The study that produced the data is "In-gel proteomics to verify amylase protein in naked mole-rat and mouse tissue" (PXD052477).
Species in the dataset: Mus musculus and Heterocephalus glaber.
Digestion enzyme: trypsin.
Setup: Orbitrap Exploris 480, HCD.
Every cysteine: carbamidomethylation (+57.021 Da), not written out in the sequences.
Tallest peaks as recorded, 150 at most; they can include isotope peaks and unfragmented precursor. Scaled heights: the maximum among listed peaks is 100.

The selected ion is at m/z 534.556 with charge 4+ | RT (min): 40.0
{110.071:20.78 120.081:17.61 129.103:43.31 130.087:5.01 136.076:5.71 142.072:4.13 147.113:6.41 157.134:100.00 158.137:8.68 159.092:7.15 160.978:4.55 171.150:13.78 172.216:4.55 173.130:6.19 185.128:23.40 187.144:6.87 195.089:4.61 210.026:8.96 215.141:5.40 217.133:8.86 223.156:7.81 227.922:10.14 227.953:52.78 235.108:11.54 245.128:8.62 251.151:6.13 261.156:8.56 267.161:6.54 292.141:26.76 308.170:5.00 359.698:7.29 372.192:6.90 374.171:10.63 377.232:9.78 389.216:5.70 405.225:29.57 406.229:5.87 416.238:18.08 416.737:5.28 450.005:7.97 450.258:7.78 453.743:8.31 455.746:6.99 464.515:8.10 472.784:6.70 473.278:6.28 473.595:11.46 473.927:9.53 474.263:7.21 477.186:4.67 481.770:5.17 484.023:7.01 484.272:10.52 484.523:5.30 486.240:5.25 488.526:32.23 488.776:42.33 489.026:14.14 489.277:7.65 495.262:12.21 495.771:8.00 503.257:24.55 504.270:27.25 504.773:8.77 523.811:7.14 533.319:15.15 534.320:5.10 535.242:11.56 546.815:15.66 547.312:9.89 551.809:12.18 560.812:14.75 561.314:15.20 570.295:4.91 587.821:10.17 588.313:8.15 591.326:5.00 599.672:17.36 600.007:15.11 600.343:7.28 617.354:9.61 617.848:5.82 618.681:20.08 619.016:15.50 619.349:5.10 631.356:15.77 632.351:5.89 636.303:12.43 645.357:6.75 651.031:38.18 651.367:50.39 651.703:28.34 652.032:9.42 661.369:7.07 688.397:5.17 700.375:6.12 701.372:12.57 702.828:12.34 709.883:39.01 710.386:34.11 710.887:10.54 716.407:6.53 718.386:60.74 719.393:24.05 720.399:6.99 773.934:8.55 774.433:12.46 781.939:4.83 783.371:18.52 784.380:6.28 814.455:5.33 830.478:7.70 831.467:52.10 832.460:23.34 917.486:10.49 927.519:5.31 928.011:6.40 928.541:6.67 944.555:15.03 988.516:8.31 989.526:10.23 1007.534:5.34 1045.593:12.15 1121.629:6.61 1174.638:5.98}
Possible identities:
#1 ALPGHLKPFETLLSKNQGGK | 99%
Modified residues: none
Elemental formula: C97H159N27O27
Theoretical neutral mass: 2134.1899 Da
Share of listed intensity explained: 67%
Measured neutral mass: 2134.195 Da
Order not fixed by the main ion series: A1-L2
What each peak is: 110.071 is imm. H; 120.081 is imm. F; 129.103 is y1-H2O; 130.087 is y1-NH3; 147.113 is y1; 157.134 is a2; 158.137 is a2 isotope; 185.128 is b2; 187.144 is internal TL-CO; 195.089 is internal GH; 215.141 is internal TL; 217.133 is internal PF-CO; 223.156 is internal HL-CO; 245.128 is internal PF; 251.151 is internal HL; 261.156 is y3; 292.141 is internal PGH; 308.170 is internal GHL; 359.698 is y7++; 372.192 is y4-NH3; 374.171 is internal PFE; 389.216 is y4; 405.225 is internal LPGH; 406.229 is internal LPGH isotope; 416.238 is y8++; 416.737 is y8++ isotope; 472.784 is y9++; 473.278 is b13+++; 473.595 is y13+++; 473.927 is y13+++ isotope; 474.263 is y13+++ 2nd isotope; 488.526 is y18++++; 488.776 is y18++++ isotope; 489.026 is y18++++ 2nd isotope; 489.277 is y18++++ 3rd isotope; 503.257 is y5; 533.319 is internal PGHLK; 534.320 is internal PGHLK isotope; 587.821 is y11++; 599.672 is y16+++; 600.007 is y16+++ isotope; 600.343 is y16+++ 2nd isotope; 618.681 is y17+++; 619.016 is y17+++ isotope; 619.349 is y17+++ 2nd isotope; 631.356 is y6; 651.031 is y18+++; 651.367 is y18+++ isotope; 651.703 is y18+++ 2nd isotope; 652.032 is y18+++ 3rd isotope; 661.369 is y12++; 700.375 is y7-H2O; 701.372 is y13-NH3++; 709.883 is y13++; 710.386 is y13++ isotope; 710.887 is y13++ 2nd isotope; 718.386 is y7; 719.393 is y7 isotope; 720.399 is y7 2nd isotope; 773.934 is y14++; 774.433 is y14++ isotope; 814.455 is y8-NH3; 830.478 is y15++; 831.467 is y8; 927.519 is y17++; 944.555 is y9; 1045.593 is y10; 1174.638 is y11